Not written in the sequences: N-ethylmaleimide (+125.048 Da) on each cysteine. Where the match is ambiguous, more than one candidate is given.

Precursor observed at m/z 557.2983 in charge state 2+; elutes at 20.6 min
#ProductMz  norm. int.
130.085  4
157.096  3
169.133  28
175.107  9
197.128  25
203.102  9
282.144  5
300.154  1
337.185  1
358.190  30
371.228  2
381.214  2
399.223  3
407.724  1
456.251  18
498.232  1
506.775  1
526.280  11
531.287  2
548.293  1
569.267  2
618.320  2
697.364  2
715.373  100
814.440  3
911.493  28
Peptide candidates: {"TTPVPSGNAAAK": 0.99}
Monoisotopic mass: 1112.5826 Da
Precursor error: -0.5 ppm
Matched intensity: 94%
Bond coverage: 6 of 11
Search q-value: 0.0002
Neutral mass: 1112.582 Da
Matched peaks:
m/z 130.085: y(1)-NH3
m/z 169.133: internal PV-CO
m/z 175.107: a(2)
m/z 197.128: internal PV
m/z 203.102: b(2)
m/z 282.144: b(3)-H2O
m/z 300.154: b(3)
m/z 358.190: y(8) 2+
m/z 371.228: a(4)
m/z 381.214: b(4)-H2O
m/z 399.223: b(4)
m/z 407.724: y(9) 2+
m/z 456.251: y(10) 2+
m/z 498.232: internal PSGNAA
m/z 506.775: y(11) 2+
m/z 531.287: y(6)
m/z 548.293: p-H2O 2+
m/z 618.320: y(7)
m/z 697.364: y(8)-H2O
m/z 715.373: y(8)
m/z 814.440: y(9)
m/z 911.493: y(10)

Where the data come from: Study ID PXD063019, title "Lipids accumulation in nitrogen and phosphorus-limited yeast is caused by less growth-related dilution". The study's record names Yarrowia lipolytica and Rhodotorula toruloides. Recorded for this sample: strain: IFO0880; material: cells; method: label-free data-dependent acquisition, Orbitrap Fusion Lumos. The digestion used trypsin. Fragmentation was carried out by HCD.